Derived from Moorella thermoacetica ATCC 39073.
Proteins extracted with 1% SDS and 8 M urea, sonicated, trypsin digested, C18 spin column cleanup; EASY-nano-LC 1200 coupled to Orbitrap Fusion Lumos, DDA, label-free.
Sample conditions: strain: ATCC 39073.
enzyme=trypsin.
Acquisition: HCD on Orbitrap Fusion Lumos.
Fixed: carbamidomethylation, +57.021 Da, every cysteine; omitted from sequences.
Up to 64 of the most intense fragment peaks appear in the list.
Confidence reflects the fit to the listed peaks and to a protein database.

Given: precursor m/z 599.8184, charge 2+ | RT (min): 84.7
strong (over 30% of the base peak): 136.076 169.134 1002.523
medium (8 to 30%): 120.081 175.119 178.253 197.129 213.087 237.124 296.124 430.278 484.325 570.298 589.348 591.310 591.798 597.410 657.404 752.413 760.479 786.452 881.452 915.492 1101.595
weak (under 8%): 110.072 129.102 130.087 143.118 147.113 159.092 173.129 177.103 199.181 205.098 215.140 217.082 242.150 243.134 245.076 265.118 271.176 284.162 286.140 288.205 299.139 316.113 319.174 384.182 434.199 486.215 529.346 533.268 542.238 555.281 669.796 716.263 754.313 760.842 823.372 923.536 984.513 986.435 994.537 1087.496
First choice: GFIEYPVFAR, 0.99
Modified residues: none; Calculated mass: 1197.6182 Da; Bonds covered: 5 of 9; Protein: Uncharacterized protein (Moth_2280, Q2RG72); Protein positions: 39-48; Protein's organism: Moorella thermoacetica; Neutral mass: 1197.622 Da; Order not shown by the fragments: G1-F2, P6-A9
Ions assigned:
ion	m/z
imm(Y)	136.076
y1+	175.119
y5+	589.348
y7+	881.452
y6+	752.413
parent-NH3++	591.310
imm(F)	120.081
a2+	177.103
y8+	994.537
b2+	205.098